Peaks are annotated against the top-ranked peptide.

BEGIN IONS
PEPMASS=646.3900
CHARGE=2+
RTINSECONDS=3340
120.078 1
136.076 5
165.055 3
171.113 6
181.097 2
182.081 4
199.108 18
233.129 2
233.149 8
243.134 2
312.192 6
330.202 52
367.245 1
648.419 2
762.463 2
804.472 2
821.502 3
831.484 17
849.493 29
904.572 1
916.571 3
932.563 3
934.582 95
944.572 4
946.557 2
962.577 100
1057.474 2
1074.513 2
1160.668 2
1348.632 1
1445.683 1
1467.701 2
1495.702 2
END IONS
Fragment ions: {"233.149": "y2 +TL", "330.202": "y3 +P", "367.245": "b3 +LPR", "648.419": "b6 +PAL", "762.463": "b8 +GG", "849.493": "b9 +S", "962.577": "b10 +I", "1160.668": "b12 +PT", "312.192": "y3-H2O", "831.484": "b9-H2O", "944.572": "b10-H2O", "821.502": "a9", "934.582": "a10", "171.113": "internal-LG", "181.097": "internal-PT-H2O", "199.108": "internal-PT"}
Hits:
1. LPRPALGGSIPTL [high]
Molecular formula: C59H102N16O16 | Calculated mass: 1290.7660 Da | Intensity explained: 90% | Cleavages seen: 7 of 12 | Protein match: Nuclear receptor coactivator 3 (NCOA3, Q9Y6Q9) | Observed mass: 1290.765 Da | Order taken from the database: L1-R3, P4-L6

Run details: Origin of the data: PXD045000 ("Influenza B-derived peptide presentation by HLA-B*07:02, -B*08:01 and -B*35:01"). Sample source (organism): Homo sapiens. No enzymatic digestion preceded the measurement of these peptides. Tandem mass spectra were obtained on Q Exactive.